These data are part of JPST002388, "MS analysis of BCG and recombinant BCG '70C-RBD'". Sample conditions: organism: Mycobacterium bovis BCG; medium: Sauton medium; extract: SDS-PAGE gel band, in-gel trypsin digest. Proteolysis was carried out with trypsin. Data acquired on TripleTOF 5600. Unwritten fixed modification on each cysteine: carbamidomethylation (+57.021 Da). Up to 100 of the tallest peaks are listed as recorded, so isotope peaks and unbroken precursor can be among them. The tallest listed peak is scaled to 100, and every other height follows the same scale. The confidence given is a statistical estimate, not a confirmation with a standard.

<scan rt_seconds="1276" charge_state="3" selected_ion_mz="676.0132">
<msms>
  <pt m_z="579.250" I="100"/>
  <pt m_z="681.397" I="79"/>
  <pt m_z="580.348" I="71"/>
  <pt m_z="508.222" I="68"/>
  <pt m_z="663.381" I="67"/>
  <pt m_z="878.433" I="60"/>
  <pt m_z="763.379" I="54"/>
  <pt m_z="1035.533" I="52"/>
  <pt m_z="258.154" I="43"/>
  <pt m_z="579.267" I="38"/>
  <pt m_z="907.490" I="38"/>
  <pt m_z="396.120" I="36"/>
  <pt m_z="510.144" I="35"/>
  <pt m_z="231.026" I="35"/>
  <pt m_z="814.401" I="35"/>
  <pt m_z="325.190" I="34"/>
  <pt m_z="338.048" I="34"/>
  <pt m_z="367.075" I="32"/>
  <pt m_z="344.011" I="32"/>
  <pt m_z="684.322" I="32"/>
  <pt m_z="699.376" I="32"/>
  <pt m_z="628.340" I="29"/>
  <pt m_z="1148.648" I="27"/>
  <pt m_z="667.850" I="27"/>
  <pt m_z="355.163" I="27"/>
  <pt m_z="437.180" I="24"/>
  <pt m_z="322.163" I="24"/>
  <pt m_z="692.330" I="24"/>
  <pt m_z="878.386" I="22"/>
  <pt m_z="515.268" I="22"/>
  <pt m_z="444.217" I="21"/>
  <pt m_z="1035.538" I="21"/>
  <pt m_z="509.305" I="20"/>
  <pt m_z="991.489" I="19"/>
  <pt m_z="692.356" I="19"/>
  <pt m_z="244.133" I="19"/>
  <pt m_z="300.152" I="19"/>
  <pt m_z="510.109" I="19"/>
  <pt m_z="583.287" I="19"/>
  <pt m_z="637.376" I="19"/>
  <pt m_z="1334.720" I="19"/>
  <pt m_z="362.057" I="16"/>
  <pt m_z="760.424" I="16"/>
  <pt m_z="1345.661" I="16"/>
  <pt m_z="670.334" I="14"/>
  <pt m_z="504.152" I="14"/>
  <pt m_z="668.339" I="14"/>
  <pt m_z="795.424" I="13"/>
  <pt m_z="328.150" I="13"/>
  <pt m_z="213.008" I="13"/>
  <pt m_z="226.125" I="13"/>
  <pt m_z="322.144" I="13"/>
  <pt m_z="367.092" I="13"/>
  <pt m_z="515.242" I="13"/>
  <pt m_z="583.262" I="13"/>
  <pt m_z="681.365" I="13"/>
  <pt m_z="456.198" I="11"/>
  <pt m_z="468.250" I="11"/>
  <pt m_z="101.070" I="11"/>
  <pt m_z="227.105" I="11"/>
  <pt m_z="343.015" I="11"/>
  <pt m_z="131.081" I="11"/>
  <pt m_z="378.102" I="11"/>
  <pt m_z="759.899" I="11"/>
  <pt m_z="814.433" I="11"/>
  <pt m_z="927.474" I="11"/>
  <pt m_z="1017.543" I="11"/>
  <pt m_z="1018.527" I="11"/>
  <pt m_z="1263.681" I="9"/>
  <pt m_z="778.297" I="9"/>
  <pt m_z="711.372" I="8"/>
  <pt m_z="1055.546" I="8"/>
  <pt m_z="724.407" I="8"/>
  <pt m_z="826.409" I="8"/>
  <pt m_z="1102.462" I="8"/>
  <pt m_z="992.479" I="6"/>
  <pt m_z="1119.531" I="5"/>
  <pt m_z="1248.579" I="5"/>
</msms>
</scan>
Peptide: LPQVAATPEQIDALAADM[Oxidation]R
Conf.: 0.98
Modifications: oxidation on M18; Molecular formula: C86H144N24O30S; Error: -1.1 ppm; Bonds covered: 12 of 18; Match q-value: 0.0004; Order not fixed by the main ion series: L1-A5, D17-R19
Assignments:
437.18 → y3
508.22 → y4
579.25 → y5
692.33 → y6
763.38 → y7
878.39 → y8
991.49 → y9
1119.53 → y10
1248.58 → y11
1345.66 → y12
509.31 → b5
580.35 → b6
681.40 → b7
907.49 → b9
1035.54 → b10
1148.65 → b11
1263.68 → b12
1334.72 → b13
258.15 → y2-CH4SO
444.22 → y4-CH4SO
628.34 → y6-CH4SO
699.38 → y7-CH4SO
1055.55 → y10-CH4SO
663.38 → b7-H2O
760.42 → b8-H2O
1017.54 → b10-H2O
1018.53 → b10-NH3
670.33 → p-NH3 3+
325.19 → internal-PQV
328.15 → internal-TPE
355.16 → internal-PEQ
101.07 → Imm-Q